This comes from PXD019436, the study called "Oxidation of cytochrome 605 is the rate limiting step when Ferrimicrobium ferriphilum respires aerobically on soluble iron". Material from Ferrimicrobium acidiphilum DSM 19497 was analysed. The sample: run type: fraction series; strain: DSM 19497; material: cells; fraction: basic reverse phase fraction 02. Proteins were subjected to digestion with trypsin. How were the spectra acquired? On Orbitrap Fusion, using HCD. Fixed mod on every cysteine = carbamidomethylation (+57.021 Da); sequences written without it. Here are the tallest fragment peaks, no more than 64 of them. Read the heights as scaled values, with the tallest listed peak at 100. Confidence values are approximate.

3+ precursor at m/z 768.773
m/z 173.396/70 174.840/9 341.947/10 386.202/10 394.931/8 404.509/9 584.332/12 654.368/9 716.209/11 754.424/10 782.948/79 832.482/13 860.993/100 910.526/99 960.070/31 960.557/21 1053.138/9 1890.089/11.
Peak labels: 654.368 [y12^2], 754.424 [y14^2], 782.948 [y15^2], 832.482 [y16^2], 860.993 [y17^2], 910.526 [y18^2], 960.070 [y19^2], 386.202 [b4], 584.332 [b6]
Leading candidate: LSGQVVGVGSLIPEAIGDRPALR
Probability: 90%
Modified residues: none
Theoretical neutral mass: 2303.2961 Da
Share of listed intensity explained: 70%
Bond coverage: 7 of 22
Source protein: Acetyltransferase (GNAT) family protein (FEAC_22280, A0A0D8FSV2)
Taxon: Ferrimicrobium acidiphilum
Observed mass: 2303.297 Da
Order taken from the database: L1-Q4, S10-L11, I12-R23